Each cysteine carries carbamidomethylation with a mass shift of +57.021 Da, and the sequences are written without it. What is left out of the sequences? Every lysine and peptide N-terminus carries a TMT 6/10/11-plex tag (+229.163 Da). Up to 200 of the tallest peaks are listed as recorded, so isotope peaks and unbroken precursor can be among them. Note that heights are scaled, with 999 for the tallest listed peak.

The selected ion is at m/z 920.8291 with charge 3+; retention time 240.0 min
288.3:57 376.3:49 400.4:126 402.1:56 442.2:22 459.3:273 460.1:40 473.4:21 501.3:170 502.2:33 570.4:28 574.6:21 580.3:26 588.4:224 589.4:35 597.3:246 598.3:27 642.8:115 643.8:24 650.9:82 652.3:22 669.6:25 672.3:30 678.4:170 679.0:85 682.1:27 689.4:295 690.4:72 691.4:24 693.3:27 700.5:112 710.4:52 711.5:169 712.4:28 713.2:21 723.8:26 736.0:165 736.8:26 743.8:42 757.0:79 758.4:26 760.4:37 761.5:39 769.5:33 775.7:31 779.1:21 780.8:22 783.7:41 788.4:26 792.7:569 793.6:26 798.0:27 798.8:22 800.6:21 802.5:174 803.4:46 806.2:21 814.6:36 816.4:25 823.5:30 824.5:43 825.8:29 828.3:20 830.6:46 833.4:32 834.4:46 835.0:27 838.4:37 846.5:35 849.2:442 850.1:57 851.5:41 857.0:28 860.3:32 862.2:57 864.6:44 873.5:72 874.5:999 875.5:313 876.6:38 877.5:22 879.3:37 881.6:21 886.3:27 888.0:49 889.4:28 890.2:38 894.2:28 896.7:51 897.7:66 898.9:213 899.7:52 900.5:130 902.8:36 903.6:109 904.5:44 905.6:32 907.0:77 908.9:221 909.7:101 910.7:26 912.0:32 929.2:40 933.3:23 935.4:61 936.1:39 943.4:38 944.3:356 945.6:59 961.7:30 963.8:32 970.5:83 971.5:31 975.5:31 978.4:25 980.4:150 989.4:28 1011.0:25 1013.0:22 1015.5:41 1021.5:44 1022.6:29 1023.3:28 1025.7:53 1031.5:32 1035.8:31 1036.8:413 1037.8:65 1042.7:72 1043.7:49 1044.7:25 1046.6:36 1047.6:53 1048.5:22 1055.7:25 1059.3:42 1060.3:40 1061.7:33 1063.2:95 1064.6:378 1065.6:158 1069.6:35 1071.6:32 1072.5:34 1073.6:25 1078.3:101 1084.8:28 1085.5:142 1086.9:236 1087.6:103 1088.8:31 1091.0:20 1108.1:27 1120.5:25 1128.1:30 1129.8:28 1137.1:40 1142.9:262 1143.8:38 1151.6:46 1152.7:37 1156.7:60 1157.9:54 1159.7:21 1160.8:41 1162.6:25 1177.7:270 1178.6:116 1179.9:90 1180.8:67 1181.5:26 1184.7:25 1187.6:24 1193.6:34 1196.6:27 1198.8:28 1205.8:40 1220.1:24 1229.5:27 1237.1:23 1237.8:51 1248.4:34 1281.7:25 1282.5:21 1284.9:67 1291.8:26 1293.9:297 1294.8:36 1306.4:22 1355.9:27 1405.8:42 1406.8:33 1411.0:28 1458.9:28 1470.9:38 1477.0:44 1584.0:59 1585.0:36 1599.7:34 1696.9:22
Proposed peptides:
#1 AVTPLYPANQADIIFDITEGNLR 99%
Bonds covered: 17 of 22
Annotated peaks: 874.5 b6; 792.7 b13 2+; 849.2 b14 2+; 1036.8 b17 2+; 1064.6 y9; 944.3 y17 2+; 875.5 b6 13C; 1293.9 b22 2+; 689.4 y6; 459.3 y4; 1177.7 y10; 1142.9 b19-H2O 2+; 1086.9 b18 2+; 588.4 y5; 802.5 y7; 501.3 b3; 678.4 b11 2+; 711.5 b5; 736.0 b12 2+; 1065.6 y9 13C; 980.4 b16 2+; 900.5 y8-NH3; 400.4 b2; 1178.6 y10 13C; 642.8 b10 2+; 1078.3 b18-H2O 2+; 690.4 y6 13C; 1042.7 b8; 1156.7 b9; 1584.0 b13; 288.3 y2; 1157.9 b9 13C; 1043.7 b8 13C; 803.4 y7 13C; 1405.8 y12; 460.1 y4 13C; 1585.0 b13 13C; 1406.8 y12 13C; 502.2 b3 13C; 712.4 b5 13C

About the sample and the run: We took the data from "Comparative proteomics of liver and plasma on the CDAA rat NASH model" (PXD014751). The sample originates from Rattus norvegicus. The sample: strain: Han Wistar (RjHan:WI); time: 12 weeks on diet; diet: CDAA and CSAA animals mixed in one TMT plex. Proteins were proteolysed with trypsin. Instrument and fragmentation method: Orbitrap Fusion Lumos, CID. Fragments were measured at unit resolution, so match them within 0.5 m/z.